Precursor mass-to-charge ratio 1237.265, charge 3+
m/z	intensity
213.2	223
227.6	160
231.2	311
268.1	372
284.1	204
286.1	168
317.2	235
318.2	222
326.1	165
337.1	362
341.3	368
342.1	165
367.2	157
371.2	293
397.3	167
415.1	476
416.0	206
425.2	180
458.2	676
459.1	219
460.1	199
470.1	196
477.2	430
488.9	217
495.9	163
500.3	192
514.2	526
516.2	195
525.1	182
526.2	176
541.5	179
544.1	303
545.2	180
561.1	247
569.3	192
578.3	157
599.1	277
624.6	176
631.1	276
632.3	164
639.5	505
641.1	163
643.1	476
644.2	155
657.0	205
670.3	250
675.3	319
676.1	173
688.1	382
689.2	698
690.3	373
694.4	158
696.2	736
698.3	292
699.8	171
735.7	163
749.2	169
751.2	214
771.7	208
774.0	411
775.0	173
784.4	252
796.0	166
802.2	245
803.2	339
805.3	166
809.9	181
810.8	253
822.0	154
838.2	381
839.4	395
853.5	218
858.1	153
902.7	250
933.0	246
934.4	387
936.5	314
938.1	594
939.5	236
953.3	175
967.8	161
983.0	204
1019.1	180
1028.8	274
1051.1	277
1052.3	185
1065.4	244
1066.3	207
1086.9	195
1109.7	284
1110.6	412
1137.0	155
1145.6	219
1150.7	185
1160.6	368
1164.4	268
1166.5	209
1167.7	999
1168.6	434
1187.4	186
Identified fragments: 317.2: y3, 477.2: y4, 689.2: y6, 803.2: y7, 696.2: y11++, 1167.7: y20++, 284.1: b3, 514.2: b5, 643.1: b6, 774.0: b7, 1164.4: b10, 644.2: b6 isotope, 690.3: y6 isotope, 775.0: b7 isotope
Ranked matches: {"VPSTEEMYNIIVDALAVC[+57.0215]PTDRFWVNPDC[+57.0215]GLK": "99%"}
Monoisotopic mass: 3708.7626 Da
Explained intensity: 22%
Bonds covered: 11 of 31
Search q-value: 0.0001
From protein: 5-methyltetrahydropteroyltriglutamate--homocysteine methyltransferase (metE, P80877)
Residues: 702-733
Protein's organism: Bacillus subtilis
Order taken from the database: V1-S3, T4-E5, Y8-I10, I11-V12, D13-D21, R22-V25, P27-D28, G30-K32

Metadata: Organism of origin: Bacillus subtilis subsp. subtilis NCIB 3610 = ATCC 6051 = DSM 10. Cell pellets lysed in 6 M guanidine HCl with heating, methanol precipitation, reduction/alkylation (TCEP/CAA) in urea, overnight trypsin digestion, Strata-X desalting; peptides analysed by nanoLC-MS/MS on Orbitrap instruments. For digestion, trypsin was used. These are HCD spectra. MS2 resolution: low (0.5 m/z tolerance).